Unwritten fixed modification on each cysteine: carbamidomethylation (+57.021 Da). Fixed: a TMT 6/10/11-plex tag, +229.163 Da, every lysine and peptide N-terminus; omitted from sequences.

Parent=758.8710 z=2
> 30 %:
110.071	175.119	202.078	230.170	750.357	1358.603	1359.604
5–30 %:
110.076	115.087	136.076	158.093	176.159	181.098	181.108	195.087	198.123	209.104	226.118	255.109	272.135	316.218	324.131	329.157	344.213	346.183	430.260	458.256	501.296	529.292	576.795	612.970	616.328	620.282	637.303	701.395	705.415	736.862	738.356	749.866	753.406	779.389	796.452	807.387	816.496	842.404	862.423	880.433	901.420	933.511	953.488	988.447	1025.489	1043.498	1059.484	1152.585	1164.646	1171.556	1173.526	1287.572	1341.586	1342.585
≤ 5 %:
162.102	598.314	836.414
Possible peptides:
1. NNASYTYQGNR (confidence 0.99)
Calculated monoisotopic mass: 1515.7269 Da
Backbone bonds with an ion: 9 of 10
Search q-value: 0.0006
Order not fixed by the main ion series: G9-N10
Ion assignments: immonium Y = 136.076, y1-NH3 = 158.093, y1 = 175.119, tag ion = 230.170, y2-NH3 = 272.135, a1 = 316.218, y3-NH3 = 329.157, b1 = 344.213, y3 = 346.183, a2 = 430.260, b2 = 458.256, a3 = 501.296, b3 = 529.292, b4-H2O = 598.314, b4 = 616.328, y5-NH3 = 620.282, y5 = 637.303, y6 = 738.356, precursor-H2O++ = 749.866, precursor-NH3++ = 750.357, b5 = 779.389, b6-H2O = 862.423, b6 = 880.433, y7 = 901.420, y8 = 988.447, b7-H2O = 1025.489, b7 = 1043.498, y9 = 1059.484, b8 = 1171.556, y10 = 1173.526

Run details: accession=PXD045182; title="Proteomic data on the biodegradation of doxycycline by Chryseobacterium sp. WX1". The sample was obtained from Chryseobacterium sp. P567. Sample conditions: strain: WX1; material: cells; time: 24 h; medium: doxycycline degradation medium. The proteins had been digested by trypsin. Data were collected with HCD fragmentation on Orbitrap Exploris 480.